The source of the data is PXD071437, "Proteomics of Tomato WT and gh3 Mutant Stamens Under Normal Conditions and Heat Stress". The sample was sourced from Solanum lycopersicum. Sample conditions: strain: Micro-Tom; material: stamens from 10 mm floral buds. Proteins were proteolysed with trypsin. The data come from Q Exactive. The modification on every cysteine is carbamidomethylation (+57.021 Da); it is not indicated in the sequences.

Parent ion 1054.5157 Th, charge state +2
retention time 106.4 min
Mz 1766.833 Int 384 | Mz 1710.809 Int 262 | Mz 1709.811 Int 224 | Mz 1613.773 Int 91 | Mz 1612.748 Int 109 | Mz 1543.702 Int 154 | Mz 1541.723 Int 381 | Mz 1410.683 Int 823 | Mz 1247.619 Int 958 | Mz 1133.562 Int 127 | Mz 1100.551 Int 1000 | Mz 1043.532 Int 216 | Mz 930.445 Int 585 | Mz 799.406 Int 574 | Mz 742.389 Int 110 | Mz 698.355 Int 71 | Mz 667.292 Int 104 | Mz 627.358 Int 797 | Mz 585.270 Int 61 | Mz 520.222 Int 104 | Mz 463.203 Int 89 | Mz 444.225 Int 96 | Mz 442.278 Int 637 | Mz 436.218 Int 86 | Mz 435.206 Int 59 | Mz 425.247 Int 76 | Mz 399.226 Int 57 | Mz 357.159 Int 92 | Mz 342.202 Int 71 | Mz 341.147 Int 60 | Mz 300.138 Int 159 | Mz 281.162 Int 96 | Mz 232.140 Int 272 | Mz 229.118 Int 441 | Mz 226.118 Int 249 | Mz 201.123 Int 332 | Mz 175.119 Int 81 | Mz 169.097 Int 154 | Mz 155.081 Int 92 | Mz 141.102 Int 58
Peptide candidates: {"DLIGPAMYFGLMGDGQPIGR": "very high, 99%"}
Mods: none
Elemental formula: C94H146N24O27S2
Theoretical neutral mass: 2107.0231 Da
Mass error: -2.9 ppm
Intensity explained: 91%
Cleavages seen: 16 of 19
Neutral mass: 2107.017 Da
Order not fixed by the main ion series: D1-L2, G15-Q16, P17-I18
Marked peaks: int(PA-CO) = 141.10 | int(GP) = 155.08 | int(PA) = 169.10 | y1 = 175.12 | a2 = 201.12 | int(QP) = 226.12 | b2 = 229.12 | y2 = 232.14 | int(PAM) = 300.14 | b3 = 342.20 | int(GPAM) = 357.16 | b4 = 399.23 | y4-NH3 = 425.25 | y4 = 442.28 | int(PAMY) = 463.20 | y6 = 627.36 | int(PAMYFG) = 667.29 | b7 = 698.36 | y7 = 742.39 | y8 = 799.41 | y9 = 930.45 | y10 = 1043.53 | y11 = 1100.55 | y12 = 1247.62 | y13 = 1410.68 | y14 = 1541.72 | y15 = 1612.75 | y16 = 1709.81 | y16 isotope = 1710.81 | y17 = 1766.83